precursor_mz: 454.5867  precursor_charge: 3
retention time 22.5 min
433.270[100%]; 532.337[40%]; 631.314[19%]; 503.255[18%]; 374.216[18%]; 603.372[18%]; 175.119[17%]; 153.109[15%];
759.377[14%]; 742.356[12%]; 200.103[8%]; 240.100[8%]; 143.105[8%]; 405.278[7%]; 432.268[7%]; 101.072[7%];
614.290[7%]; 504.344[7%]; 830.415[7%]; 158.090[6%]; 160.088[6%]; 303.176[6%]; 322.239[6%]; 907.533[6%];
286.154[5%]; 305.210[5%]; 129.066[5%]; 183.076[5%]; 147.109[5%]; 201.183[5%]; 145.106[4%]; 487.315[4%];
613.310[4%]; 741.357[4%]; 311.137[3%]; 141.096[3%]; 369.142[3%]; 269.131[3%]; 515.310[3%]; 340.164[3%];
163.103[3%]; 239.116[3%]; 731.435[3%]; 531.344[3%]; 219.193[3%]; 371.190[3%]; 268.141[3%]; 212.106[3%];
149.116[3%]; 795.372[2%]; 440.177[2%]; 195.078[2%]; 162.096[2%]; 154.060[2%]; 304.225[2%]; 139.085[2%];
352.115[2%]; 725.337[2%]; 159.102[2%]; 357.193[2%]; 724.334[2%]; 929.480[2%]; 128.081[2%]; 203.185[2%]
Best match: [+304.2054]-QVAQQEAQR
Conf.: 99%
Not ruled out: none in contention
Theoretical neutral mass: 1360.7366 Da
Precursor error: +1.2 ppm
Intensity explained: 70%
Protein match: Prohibitin-2 (PHB2, Q99623)
Protein positions: 201-209
Measured neutral mass: 1360.738 Da
Order not shown by the fragments: none
Fragment ions: 101.07 = imm Q | 158.09 = y1-NH3 | 175.12 = y1 | 200.10 = int(AQ) | 286.15 = y2-NH3 | 303.18 = y2 | 305.21 = whole tag | 357.19 = y3-NH3 | 371.19 = y6-H2O²⁺ | 374.22 = y3 | 405.28 = a1 | 433.27 = b1 | 503.26 = y4 | 504.34 = a2 | 515.31 = b2-NH3 | 532.34 = b2 | 603.37 = b3 | 613.31 = y5-H2O | 614.29 = y5-NH3 | 631.31 = y5 | 731.44 = b4 | 741.36 = y6-H2O | 742.36 = y6-NH3 | 759.38 = y6 | 830.42 = y7 | 929.48 = y8

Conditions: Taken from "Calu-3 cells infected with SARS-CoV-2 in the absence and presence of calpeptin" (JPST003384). Organism of origin: Homo sapiens. Sample conditions: strain: Calu-3; material: cells. Proteins were subjected to digestion with trypsin. Instrument of acquisition: TripleTOF 5600.